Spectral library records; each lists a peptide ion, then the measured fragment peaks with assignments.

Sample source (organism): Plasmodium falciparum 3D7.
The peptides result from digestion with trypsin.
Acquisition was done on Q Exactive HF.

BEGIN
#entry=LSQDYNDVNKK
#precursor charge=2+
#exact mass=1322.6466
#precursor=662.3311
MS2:
(129.102; 100) [y1-H2O]
(136.075; 94) [immonium Y]
(147.113; 38) [y1]
(173.129; 90) [a2]
(181.059; 19)
(201.124; 31) [b2]
(211.111; 18)
(216.098; 29) [internal SQ]
(226.118; 18)
(243.145; 44) [internal NK]
(331.122; 50) [internal SQD]
(376.965; 35)
(389.250; 85) [y3]
(491.305; 19)
(553.262; 20) [y9-H2O++]
(553.760; 35) [y9-NH3++]
(603.344; 30) [y5]
(717.392; 21) [y6]
(787.749; 27)
(880.446; 32) [y7]
(978.452; 32) [y8-NH3]
(995.479; 81) [y8]
END
Match probability: 99%

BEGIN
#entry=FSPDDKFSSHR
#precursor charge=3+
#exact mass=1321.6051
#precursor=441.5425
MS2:
(120.081; 64) [immonium F]
(129.102; 24)
(153.116; 4)
(162.091; 15)
(164.584; 3)
(175.119; 9) [y1]
(187.960; 7)
(189.955; 24)
(191.951; 7)
(207.112; 25) [a2]
(213.086; 4)
(235.109; 4) [b2]
(251.046; 100)
(261.360; 3)
(268.916; 5)
(269.887; 4)
(283.942; 7)
(284.945; 8)
(285.939; 26)
(328.114; 7) [internal PDD]
(363.871; 4)
(366.192; 4)
(381.208; 3) [y6++]
(399.209; 5) [y3]
(439.220; 4)
(486.243; 22) [y4]
(496.232; 5) [y8++]
(544.759; 5) [y9++]
(633.309; 32) [y5]
(754.388; 5)
(761.401; 5) [y6]
(762.261; 4)
(939.315; 4)
END
Match probability: 99%

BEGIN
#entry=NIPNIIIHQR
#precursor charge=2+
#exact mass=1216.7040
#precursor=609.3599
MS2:
(120.081; 27)
(122.952; 6)
(129.102; 51)
(130.085; 8)
(136.063; 6)
(136.075; 35)
(141.102; 9)
(143.415; 6)
(156.077; 8)
(173.128; 11)
(173.604; 7)
(175.119; 17) [y1]
(183.112; 6)
(184.108; 8) [internal PN-CO]
(200.139; 100) [a2]
(201.123; 9)
(212.103; 63) [internal PN]
(228.135; 7) [b2]
(235.104; 9)
(280.164; 8)
(325.187; 44) [b3]
(337.381; 7)
(440.236; 17) [y3]
(485.470; 8)
(495.797; 36) [y8++]
(553.321; 41) [y4]
(666.401; 51) [y5]
(779.485; 29) [y6]
(876.521; 8)
(893.533; 17) [y7]
(990.577; 85) [y8]
END
Match probability: 99%

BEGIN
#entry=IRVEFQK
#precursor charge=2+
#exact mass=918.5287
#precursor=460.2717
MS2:
(120.081; 54) [immonium F]
(129.065; 2)
(129.102; 100) [y1-H2O]
(130.086; 40) [y1-NH3]
(136.076; 4)
(147.113; 35) [y1]
(156.113; 2)
(157.133; 2)
(165.102; 3)
(167.118; 2)
(173.092; 4)
(175.119; 37)
(195.113; 3)
(201.123; 2) [internal VE-CO]
(213.122; 5)
(222.123; 2)
(229.117; 3) [internal VE]
(235.144; 4)
(239.150; 4)
(240.134; 18)
(253.166; 22) [b2-NH3]
(256.569; 2)
(257.160; 11) [y2-H2O]
(258.145; 21) [y2-NH3]
(270.191; 11) [b2]
(271.177; 8)
(276.133; 2) [internal FQ]
(278.595; 2)
(309.191; 13)
(337.620; 3)
(338.122; 4)
(341.265; 2) [a3]
(369.262; 4) [b3]
(385.736; 2)
(387.200; 4)
(416.263; 10)
(422.239; 3) [y3]
(443.256; 3)
(446.271; 2)
(451.757; 19) [precursor-NH3++]
(470.309; 14) [a4]
(481.275; 8) [b4-NH3]
(498.230; 3)
(498.303; 94) [b4]
(511.624; 2)
(517.308; 4)
(552.162; 2)
(616.376; 3)
(617.376; 33) [a5]
(627.359; 2) [b5-H2O]
(645.372; 62) [b5]
(650.351; 3) [y5]
(662.293; 3)
(662.397; 28)
(663.392; 5)
(745.313; 5)
(745.432; 28) [a6]
(746.302; 3)
(746.423; 24)
(773.428; 26) [b6]
(788.301; 3)
(789.430; 3) [y6-NH3]
(790.447; 3)
(791.442; 10)
END
Match probability: 90%